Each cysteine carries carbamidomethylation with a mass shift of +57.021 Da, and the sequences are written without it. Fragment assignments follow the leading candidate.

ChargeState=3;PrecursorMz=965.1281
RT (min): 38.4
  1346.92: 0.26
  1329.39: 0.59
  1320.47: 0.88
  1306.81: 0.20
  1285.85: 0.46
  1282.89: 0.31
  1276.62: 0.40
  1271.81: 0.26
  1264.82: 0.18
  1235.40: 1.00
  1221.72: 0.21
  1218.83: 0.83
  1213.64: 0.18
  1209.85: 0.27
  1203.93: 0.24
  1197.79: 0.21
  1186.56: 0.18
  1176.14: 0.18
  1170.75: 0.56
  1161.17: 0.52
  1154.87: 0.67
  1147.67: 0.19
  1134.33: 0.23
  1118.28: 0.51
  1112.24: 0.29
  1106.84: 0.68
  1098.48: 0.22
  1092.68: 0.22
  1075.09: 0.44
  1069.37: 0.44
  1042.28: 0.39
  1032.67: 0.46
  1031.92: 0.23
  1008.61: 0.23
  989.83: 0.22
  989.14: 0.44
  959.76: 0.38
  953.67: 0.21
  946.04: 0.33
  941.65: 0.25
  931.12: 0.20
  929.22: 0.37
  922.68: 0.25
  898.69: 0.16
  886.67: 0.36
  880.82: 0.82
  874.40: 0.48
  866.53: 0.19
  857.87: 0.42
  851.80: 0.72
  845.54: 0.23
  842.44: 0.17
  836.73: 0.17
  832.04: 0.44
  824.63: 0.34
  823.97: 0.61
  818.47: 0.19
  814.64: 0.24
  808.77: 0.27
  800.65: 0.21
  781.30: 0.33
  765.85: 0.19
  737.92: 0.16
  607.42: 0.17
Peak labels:
mz,ion
1134.33,y10
1069.37,y19 2+
1154.87,y21 2+
1218.83,y22 2+
1282.89,y23 2+
898.69,y24 3+
941.65,y25 3+
832.04,b15 2+
880.82,b16 2+
929.22,b17 2+
1042.28,b19 2+
1106.84,b20 2+
1170.75,b21 2+
1235.40,b22 2+
823.97,b22 3+
1285.85,b23 2+
1329.39,b24 2+
886.67,b24 3+
1213.64,a11 or y11-H2O
Call: AEEKQAVAERERPPAPPPEEQETSMS
Posterior probability: 0.99
Mods: none
Molecular formula: C120H193N35O46S
Theoretical neutral mass: 2892.3560 Da
Precursor mass error: +2.2 ppm
Bonds covered: 15 of 25
Source protein: Caytaxin isoform X1 (ATCAY, A0ABM5ELT3)
Precursor neutral mass: 2892.362 Da
Order not fixed by the main ion series: A6-V7, A8-A15, P18-E19, M25-S26

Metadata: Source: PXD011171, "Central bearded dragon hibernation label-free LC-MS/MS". Sample organism: Pogona vitticeps. Cleaved with trypsin. Instrument used: Orbitrap Fusion Lumos. Low-resolution MS/MS; allow 0.5 m/z on fragment masses.